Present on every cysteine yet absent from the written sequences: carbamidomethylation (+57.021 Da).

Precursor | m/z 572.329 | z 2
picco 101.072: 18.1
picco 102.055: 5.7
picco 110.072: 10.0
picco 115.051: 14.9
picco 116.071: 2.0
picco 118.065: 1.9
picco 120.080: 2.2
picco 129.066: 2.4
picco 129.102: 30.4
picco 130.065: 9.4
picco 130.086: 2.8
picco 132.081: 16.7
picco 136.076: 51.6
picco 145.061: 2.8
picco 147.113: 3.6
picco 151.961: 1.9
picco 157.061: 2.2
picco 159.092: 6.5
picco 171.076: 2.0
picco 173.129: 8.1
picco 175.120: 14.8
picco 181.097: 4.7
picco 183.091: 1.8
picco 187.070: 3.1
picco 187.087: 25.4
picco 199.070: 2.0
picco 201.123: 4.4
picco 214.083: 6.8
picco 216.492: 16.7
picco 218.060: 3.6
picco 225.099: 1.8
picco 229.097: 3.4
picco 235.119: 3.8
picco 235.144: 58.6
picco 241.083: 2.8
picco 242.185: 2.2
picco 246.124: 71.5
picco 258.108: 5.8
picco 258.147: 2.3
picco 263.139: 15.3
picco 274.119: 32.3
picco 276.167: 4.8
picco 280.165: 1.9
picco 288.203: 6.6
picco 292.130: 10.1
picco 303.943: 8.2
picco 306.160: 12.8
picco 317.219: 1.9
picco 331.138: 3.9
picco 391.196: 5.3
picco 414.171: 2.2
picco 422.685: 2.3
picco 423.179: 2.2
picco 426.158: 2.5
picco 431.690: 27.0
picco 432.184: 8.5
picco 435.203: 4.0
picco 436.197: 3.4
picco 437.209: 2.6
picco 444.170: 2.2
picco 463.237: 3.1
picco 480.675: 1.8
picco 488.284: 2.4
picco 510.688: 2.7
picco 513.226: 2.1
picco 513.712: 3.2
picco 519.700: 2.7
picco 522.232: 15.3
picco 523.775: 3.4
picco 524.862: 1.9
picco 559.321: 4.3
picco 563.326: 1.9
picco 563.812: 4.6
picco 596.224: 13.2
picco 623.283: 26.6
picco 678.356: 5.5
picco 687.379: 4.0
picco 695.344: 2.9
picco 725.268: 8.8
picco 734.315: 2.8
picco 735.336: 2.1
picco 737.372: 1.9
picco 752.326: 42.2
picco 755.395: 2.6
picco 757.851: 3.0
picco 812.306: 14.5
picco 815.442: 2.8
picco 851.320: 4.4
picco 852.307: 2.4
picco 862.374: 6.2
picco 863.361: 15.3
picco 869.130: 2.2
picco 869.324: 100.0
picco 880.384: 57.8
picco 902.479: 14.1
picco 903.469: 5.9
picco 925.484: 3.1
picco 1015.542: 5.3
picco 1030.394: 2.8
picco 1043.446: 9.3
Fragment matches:
ion	m/z
immonium Q	101.072
immonium E	102.055
y1	175.120
b2	242.185
y5(2+)	280.165
y2	288.203
y4	488.284
y5	559.321
precursor-H2O(2+)	563.326
precursor-NH3(2+)	563.812
y6	687.379
y7	815.442
y8	902.479
Rank 1: KLSQQAAELR (90%)
Chemical formula: C48H86N16O16; Monoisotopic mass: 1142.6408 Da; Bonds covered: 7 of 9; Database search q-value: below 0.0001; Protein: Golgin subfamily A member 4 (Golga4, Q91VW5); Residues: 1065-1074; Species: Mus musculus; Precursor neutral mass: 1142.643 Da; Residues the ladder does not order: K1-L2, A7-E8
Looks chimeric with: VYQETSEMR [z=2] - b2 263.139, y2 306.160, b3 391.196, y3 435.203, y4 522.232, y5 623.283, y6 752.326, y7 880.384, y8 1043.446

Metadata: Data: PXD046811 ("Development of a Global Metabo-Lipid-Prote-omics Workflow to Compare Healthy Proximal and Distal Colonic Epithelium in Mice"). Sample: Mus musculus. MTBE/MeOH/NH4Cl extraction; protein pellet lysed in urea, reduced, alkylated, trypsin digested, C18 desalted; nanoLC Q Exactive HF-X, DDA, positive mode. Cleaved with trypsin. Setup: Q Exactive HF-X, HCD.